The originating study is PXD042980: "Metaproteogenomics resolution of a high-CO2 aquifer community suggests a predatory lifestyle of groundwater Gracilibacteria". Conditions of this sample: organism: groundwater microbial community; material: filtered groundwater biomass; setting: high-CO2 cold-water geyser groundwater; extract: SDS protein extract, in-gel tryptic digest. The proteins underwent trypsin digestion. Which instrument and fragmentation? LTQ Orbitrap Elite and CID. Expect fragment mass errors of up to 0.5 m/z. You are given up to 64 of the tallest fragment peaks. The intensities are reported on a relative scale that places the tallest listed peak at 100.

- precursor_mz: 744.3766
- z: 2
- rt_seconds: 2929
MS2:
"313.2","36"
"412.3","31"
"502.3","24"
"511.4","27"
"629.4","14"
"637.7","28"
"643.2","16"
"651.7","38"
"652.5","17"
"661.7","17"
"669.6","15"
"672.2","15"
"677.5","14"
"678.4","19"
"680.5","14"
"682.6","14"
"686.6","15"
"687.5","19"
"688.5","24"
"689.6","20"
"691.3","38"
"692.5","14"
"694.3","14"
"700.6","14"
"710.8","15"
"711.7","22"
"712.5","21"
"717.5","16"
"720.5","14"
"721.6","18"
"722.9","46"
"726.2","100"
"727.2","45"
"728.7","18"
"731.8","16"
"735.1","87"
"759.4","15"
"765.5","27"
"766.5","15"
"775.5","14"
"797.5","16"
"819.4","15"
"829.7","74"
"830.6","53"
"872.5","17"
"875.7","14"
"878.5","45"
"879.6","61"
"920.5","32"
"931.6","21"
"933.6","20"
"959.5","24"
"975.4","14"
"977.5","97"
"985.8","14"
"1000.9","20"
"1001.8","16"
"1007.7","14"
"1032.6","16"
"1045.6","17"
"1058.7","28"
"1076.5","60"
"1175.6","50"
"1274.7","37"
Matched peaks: 977.5 [y9+], 735.1 [precursor-H2O++], 1076.5 [y10+], 1175.6 [y11+], 691.3 [y6+], 1274.7 [y12+], 313.2 [b3+], 920.5 [y8+], 412.3 [b4+], 511.4 [b5+], 687.5 [y13++], 797.5 [b8+], 819.4 [y7+], 669.6 [b7+]
Sequence: NVVVVGTQWGDEGK
Probability correct: 0.99
Also possible: none
Mods: none
Elemental formula: C65H102N18O22
Explained intensity: 32%
Precursor neutral mass: 1486.739 Da